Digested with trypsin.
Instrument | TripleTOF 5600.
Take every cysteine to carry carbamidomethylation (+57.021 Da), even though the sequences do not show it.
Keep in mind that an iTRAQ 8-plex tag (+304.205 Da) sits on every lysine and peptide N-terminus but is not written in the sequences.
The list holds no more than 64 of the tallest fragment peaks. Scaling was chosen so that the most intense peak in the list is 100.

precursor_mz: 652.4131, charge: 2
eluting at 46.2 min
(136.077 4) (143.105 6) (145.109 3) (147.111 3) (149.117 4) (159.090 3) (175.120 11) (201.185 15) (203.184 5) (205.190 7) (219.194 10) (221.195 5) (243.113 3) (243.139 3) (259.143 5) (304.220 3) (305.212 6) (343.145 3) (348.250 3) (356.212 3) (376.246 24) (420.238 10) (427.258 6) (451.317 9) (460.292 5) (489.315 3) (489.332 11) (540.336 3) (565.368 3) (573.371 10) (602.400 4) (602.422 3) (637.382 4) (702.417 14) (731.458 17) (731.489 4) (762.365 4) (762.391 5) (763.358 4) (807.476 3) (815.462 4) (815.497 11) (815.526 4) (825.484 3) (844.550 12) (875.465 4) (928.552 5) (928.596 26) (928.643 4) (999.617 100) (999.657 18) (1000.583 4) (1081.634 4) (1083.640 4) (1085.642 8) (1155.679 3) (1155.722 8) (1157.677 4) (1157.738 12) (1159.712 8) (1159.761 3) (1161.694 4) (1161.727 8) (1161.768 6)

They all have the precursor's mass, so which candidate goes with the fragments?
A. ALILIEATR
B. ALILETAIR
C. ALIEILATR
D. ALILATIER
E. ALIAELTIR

Candidate C.

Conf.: 0.99
Annotated peaks: 175.12 y1+; 460.29 y4+; 573.37 y5+; 702.42 y6+; 815.50 y7+; 928.60 y8+; 376.25 b1+; 489.33 b2+; 602.42 b3+; 731.46 b4+; 844.55 b5+; 259.14 y2-NH3+; 348.25 a1+; 427.26 int EILA; 305.21 whole tag